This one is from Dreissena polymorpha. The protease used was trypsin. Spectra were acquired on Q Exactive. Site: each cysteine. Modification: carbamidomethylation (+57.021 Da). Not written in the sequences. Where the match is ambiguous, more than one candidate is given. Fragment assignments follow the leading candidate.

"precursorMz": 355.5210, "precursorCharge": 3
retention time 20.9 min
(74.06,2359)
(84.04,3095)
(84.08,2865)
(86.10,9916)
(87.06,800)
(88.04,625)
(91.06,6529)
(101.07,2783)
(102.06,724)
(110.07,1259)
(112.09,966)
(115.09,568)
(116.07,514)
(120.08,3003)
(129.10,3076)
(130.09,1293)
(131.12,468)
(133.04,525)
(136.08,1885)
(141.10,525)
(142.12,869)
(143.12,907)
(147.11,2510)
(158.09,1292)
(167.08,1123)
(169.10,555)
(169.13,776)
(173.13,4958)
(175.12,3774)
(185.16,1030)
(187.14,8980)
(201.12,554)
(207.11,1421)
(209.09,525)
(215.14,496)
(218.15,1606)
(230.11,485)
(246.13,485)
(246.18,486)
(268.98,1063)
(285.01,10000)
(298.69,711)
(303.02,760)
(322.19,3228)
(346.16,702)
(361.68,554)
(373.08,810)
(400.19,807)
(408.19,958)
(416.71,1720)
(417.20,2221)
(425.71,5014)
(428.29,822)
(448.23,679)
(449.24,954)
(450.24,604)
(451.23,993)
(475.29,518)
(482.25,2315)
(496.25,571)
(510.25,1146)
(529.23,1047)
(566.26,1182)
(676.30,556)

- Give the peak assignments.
  175.12 [y1+], 322.19 [y2+], 451.23 [y3+], 566.26 [y4+], 361.68 [y5++], 425.71 [y6++], 482.25 [y7++], 215.14 [b2+], 158.09 [y1-NH3+], 416.71 [y6-H2O++], 417.20 [y6-NH3++], 74.06 [a1+], 187.14 [a2+], 400.19 [internal QRD], 529.23 [internal QRDE], 84.04 [E-H2O immonium], 86.10 [L/I immonium], 88.04 [D immonium], 101.07 [Q immonium], 102.06 [E immonium], 112.09 [R-NH3 immonium], 120.08 [F immonium]

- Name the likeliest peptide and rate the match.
  TIQRDEFR, secure, 99%